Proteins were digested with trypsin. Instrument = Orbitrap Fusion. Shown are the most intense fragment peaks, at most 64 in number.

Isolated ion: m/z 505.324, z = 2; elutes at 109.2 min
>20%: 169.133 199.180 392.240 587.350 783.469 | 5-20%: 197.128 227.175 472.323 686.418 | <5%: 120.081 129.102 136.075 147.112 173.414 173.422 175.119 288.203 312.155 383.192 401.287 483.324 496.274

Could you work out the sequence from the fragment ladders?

Given a precursor m/z of 505.324 and a charge of 2+, the neutral mass equals 1008.633 Da.

The y ladder begins at 19.018 (water plus a proton) and is read from the C-terminus:
y1 175.119: +156.101 = R
y2 288.203: +113.084 = L/I
y3 401.287: +113.084 = L/I
y4 472.323: +71.036 = A
y5 587.350: +115.027 = D
y6 686.418: +99.068 = V
y7 783.469: +97.051 = P
Difference between MH+ and the last y ion: 226.17 = a mass that would fit L/I + L/I

Reading, N- to C-terminus: (226.17 Da)PVDALLR (unresolved stretches are given as masses). L stands for leucine or isoleucine, which have the same mass.

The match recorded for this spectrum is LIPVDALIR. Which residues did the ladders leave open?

The gap of 226.17 is LI, calculated 226.168.
Total: 1008.633 Da calculated, 1008.633 Da from the precursor.

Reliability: confident, 99%
Peak labels:
175.119 y1
288.203 y2
401.287 y3
472.323 y4
587.350 y5
686.418 y6
783.469 y7
392.240 y7(2+)
227.175 b2
199.180 a2
169.133 int PV-CO
197.128 int PV
312.155 int PVD
383.192 int PVDA
496.274 int PVDAL